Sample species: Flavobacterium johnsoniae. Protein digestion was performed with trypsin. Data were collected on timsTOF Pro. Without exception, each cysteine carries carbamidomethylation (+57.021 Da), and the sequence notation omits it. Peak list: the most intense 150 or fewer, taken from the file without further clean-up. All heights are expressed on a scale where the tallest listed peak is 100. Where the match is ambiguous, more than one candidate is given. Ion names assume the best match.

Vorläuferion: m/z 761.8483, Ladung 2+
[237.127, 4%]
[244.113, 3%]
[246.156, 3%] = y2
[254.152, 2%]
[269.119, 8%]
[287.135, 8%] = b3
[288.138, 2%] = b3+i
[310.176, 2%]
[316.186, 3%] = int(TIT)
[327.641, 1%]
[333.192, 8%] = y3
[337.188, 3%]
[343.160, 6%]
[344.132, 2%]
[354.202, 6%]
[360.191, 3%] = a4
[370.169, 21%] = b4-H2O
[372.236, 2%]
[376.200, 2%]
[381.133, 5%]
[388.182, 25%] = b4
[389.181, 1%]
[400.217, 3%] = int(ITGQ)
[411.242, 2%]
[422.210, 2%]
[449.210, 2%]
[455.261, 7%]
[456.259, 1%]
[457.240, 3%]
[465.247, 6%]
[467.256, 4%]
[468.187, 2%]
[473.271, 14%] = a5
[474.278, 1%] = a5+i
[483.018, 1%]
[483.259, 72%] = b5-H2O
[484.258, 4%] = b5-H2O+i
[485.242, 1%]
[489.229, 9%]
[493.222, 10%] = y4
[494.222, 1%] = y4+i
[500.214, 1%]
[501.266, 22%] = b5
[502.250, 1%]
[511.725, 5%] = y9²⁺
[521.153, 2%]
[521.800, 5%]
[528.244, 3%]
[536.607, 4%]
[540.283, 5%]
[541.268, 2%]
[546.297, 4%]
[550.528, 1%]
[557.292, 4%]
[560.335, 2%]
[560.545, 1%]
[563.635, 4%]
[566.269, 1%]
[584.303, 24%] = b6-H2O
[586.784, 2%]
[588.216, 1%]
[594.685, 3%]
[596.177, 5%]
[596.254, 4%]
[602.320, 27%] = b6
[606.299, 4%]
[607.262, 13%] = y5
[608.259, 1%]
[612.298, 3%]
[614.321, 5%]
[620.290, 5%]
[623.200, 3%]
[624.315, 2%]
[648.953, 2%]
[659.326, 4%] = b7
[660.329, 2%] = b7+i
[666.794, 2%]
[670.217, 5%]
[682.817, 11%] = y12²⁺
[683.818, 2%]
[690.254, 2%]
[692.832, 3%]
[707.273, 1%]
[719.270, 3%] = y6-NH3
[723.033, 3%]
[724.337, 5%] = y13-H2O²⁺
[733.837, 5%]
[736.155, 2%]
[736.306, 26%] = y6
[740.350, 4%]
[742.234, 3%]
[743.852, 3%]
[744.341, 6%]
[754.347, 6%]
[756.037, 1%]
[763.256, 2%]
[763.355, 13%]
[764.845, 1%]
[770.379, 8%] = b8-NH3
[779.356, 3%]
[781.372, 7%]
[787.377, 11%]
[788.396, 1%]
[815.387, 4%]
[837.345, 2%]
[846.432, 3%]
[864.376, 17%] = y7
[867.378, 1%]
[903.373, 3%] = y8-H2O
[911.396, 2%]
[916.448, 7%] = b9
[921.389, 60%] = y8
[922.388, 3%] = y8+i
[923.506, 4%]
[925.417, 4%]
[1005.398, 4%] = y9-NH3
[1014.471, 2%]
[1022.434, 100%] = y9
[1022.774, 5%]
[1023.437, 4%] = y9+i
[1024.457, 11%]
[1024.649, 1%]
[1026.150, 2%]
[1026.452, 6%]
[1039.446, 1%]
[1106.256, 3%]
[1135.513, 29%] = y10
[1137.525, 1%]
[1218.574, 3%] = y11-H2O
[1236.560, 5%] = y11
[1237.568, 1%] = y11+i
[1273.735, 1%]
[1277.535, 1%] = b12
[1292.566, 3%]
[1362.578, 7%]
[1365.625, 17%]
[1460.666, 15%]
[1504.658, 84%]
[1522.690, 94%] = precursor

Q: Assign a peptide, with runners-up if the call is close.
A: {"GTQTITGQENCSAR": "confident"}

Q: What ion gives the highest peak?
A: That peak, m/z 1022.434, is y9: the last 9 residues (TGQENCSAR), charge 1+.